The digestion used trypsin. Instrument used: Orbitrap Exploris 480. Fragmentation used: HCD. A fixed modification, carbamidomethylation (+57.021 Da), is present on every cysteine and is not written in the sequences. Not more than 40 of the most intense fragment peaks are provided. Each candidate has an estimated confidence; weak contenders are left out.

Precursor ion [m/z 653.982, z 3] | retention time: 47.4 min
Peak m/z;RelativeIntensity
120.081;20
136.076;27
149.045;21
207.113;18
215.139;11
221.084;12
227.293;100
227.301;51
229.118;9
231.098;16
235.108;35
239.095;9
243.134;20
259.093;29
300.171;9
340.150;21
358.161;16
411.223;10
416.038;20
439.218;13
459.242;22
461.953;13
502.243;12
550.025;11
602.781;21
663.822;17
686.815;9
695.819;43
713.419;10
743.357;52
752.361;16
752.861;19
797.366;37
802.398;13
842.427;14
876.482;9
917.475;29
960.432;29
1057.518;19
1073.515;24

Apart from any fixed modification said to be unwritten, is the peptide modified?
Affirmative: oxidation on M7.

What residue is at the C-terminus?
Arginine (R).

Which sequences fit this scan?
EEVVLWM[Oxidation]NTVGPYHNR
Probability: 0.99

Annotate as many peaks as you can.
{"Y immonium": 136.08, "a2": 231.10, "b2": 259.09, "b3-18": 340.15, "b3": 358.16, "b4-18": 439.22, "y10^2+": 602.78, "y11-64^2+": 663.82, "y11-18^2+": 686.82, "y11^2+": 695.82, "y6": 743.36, "y12^2+": 752.36, "y12^2+ iso1": 752.86, "y7": 842.43, "y9": 1057.52}

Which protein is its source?
Transmembrane 9 superfamily member 3 (TM9SF3, Q9HD45), residues 39 to 54.

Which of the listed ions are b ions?
b2 and b3.

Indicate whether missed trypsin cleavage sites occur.
Count: 0.

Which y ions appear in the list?
y6, y7, y9, y10, y11 and y12.